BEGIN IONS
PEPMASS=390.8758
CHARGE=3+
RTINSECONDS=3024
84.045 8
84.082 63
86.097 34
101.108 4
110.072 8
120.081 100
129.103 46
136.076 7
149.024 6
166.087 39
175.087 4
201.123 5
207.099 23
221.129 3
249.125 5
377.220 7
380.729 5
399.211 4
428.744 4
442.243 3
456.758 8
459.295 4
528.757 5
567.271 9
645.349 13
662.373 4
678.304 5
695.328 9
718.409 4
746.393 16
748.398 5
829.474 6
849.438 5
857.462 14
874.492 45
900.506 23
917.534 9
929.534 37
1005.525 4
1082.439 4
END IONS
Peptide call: KTFVQRNMF (high)
Modified residues: none
Precursor mass error: +3.4 ppm
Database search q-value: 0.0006
Protein match: Integrator complex subunit 11 (INTS11, Q5TA45)
Residues: 292-300
Observed mass: 1169.606 Da
Fragment ions: 84.05 imm Q-17, 84.08 imm K-17, 101.11 a1, 120.08 imm F, 166.09 y1, 377.22 b3, 380.73 b6^2, 399.21 int(QRN), 428.74 b7-18^2, 567.27 y4, 678.30 y5-17, 695.33 y5, 857.46 b7-17, 874.49 b7, 1005.53 b8

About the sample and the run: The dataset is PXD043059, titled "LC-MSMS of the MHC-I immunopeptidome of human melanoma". The sample originates from Homo sapiens. Recorded for this sample: extract: MHC class I immunoprecipitated peptides. No protease digestion was performed before the peptides were measured. Acquisition was done on orbitrap.